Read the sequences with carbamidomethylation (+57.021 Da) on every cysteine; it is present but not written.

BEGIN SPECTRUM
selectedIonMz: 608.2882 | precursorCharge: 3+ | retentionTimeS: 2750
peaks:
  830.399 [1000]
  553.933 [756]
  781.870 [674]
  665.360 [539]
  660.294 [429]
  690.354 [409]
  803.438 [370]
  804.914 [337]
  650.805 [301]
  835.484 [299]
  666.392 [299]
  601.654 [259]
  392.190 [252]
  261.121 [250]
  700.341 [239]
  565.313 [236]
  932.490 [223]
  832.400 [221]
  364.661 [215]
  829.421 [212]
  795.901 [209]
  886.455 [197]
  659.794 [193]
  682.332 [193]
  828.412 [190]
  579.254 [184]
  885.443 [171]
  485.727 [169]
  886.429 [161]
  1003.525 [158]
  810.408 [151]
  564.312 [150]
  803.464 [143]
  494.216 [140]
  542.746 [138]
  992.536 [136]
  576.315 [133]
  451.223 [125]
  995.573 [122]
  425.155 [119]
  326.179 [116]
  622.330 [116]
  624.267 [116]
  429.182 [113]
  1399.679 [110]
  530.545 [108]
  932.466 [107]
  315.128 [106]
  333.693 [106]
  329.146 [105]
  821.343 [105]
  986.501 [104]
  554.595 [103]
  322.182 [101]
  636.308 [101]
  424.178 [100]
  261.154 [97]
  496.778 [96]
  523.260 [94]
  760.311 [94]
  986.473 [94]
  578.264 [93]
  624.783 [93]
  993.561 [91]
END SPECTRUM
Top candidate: YPYVCHAELNAIMNK
Confidence: very high
Elemental formula: C81H123N21O23S2
Error: -6.3 ppm
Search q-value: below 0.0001
Protein's organism: Homo sapiens
Order taken from the database: C5-H6, N14-K15
Fragment assignments:
261.121 b(2)
261.154 y(2)
392.190 y(3)
424.178 b(3)
523.260 b(4)
553.933 y(14) 3+
576.315 y(5)
624.267 b(10) 2+
650.805 y(11) 2+
659.794 b(11) 2+
690.354 y(6)
700.341 y(12) 2+
803.438 y(7)
830.399 y(14) 2+
932.490 y(8)
986.501 y(9)-NH3
1003.525 y(9)
1399.679 y(12)
Probably co-isolated: LVARPEPATGYTLEFR (3+), giving y(4) 564.312, y(5) 665.360, b(6) 666.392, y(7) 885.443

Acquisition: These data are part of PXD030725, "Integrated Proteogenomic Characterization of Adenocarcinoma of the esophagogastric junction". Species of origin: Homo sapiens. Sample details: material: esophagogastric junction tissue. Protease used: trypsin. What were the spectra measured on? autoflex.